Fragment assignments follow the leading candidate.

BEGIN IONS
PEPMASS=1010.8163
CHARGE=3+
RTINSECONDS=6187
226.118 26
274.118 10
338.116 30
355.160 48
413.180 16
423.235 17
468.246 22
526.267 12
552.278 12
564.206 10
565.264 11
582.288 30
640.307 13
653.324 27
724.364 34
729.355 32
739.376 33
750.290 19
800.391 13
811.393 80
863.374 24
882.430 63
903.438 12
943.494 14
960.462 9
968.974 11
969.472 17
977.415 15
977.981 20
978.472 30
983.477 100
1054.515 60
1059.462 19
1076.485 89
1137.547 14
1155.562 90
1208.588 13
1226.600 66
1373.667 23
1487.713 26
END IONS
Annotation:
mz,ion
423.235,y3
552.278,y4
653.324,y5
724.364,y6
811.393,y7
882.430,y8
983.477,y9
1054.515,y10
1155.562,y11
1226.600,y12
1373.667,y13
1487.713,y14
977.981,y18 2+
338.116,b2
564.206,b4
750.290,b5
863.374,b6
977.415,b7
1076.485,b8
1137.547,y11-H2O
1208.588,y12-H2O
968.974,y18-H2O 2+
969.472,y18-NH3 2+
274.118,b2-CH4SO
1059.462,b8-NH3
226.118,PQ internal
355.160,PQE internal
413.180,PEW internal
468.246,PQEL internal
526.267,PEWL internal
582.288,PQELN internal
640.307,PEWLN internal
729.355,PQELNF internal
739.376,PEWLNV internal
Matches:
- M[Oxidation]W[Trp->Kynurenin]PEWLNVPQELNFATATASATETFR (prob. 90%)
PTMs: oxidation on M1 and oxidation to kynurenine on W2 | Formula: C136H200N34O43S | Monoisotopic mass: 3029.4229 Da | Error: +1.4 ppm | Explained intensity: 93% | Cleavages seen: 18 of 25 | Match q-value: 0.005 | Organism: Ectocarpus siliculosus

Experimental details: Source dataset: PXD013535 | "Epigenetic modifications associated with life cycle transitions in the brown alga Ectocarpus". The specimen is from Ectocarpus siliculosus. Sample conditions: strain: Ec32; material: histones from isolated nuclei; extract: acid-extracted histones, SDS-PAGE gel band, protease digest. The proteins were cleaved with trypsin. How were the spectra acquired? On Q Exactive HF-X, using HCD.